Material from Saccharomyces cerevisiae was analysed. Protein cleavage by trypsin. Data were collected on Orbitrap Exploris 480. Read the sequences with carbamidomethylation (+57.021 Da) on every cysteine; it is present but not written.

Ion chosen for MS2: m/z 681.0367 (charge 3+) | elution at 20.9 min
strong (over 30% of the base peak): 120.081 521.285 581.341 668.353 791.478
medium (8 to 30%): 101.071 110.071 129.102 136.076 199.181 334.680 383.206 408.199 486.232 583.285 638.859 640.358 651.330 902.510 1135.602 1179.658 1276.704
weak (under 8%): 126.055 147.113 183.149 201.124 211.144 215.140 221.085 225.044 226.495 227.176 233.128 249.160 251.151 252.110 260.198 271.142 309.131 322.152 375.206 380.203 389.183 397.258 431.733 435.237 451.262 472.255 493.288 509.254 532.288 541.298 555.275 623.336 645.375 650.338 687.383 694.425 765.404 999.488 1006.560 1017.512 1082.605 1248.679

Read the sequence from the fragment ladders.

The uncharged mass of the precursor at m/z 681.0367 (3+) is 2040.088 Da.

y ions: C-terminus first, starting mass water plus a proton (19.018):
y1 147.113: +128.095 = K
y2 260.198: +113.085 = L/I
y3 397.258: +137.060 = H
y5 581.341: +184.083 = maybe P + S; order not shown
y6 694.425: +113.084 = L/I
y7 791.478: +97.053 = P
y9 1082.605: +291.127 = maybe Q + Y; order not shown
y10 1179.658: +97.053 = P
y11 1276.704: +97.046 = P
Intact peptide (MH+) less the final y ion: 764.39 = an unread stretch

We read the b series from the N-terminus, starting from a proton (1.007):
b2 252.110: +251.103 = maybe H + N; order not shown
b3 309.131: +57.021 = G
b4 408.199: +99.068 = V
b5 521.285: +113.086 = L/I
b6 668.353: +147.068 = F
b7 765.404: +97.051 = P

From these steps alone: <251.103>GVLFPPP<291.127>PL<184.083>HLK. Any L could be I.

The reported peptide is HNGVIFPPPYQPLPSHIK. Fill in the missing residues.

251.103: HN, 251.102 by calculation
291.127: YQ, 291.122 by calculation
184.083: PS, 184.085 by calculation
Total: 2040.095 Da calculated, 2040.088 Da from the precursor.

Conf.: high
Annotation:
668.353: b6+
791.478: y7+
581.341: y5+
120.081: F immonium
521.285: b5+
383.206: b7++
110.071: H immonium
129.102: y1-H2O+
638.859: y11++
1179.658: y10+
408.199: b4+
334.680: b6++
902.510: y8-NH3+
640.358: a6+
583.285: internal PPPYQ
101.071: Q immonium
136.076: Y immonium
486.232: internal PPYQ
1276.704: y11+
651.330: b6-NH3+
183.149: internal PL-CO
645.375: internal PLPSHI
1082.605: y9+
252.110: b2+
389.183: internal PYQ
687.383: y12++
765.404: b7+
435.237: internal LPSH
147.113: y1+
431.733: b8++
322.152: internal PSH
493.288: a5+
451.262: y8-H2O++
251.151: internal HI
694.425: y6+
532.288: internal PLPSH
380.203: a4+
309.131: b3+
260.198: y2+
211.144: internal PL
397.258: y3+
650.338: b6-H2O+
271.142: internal NGV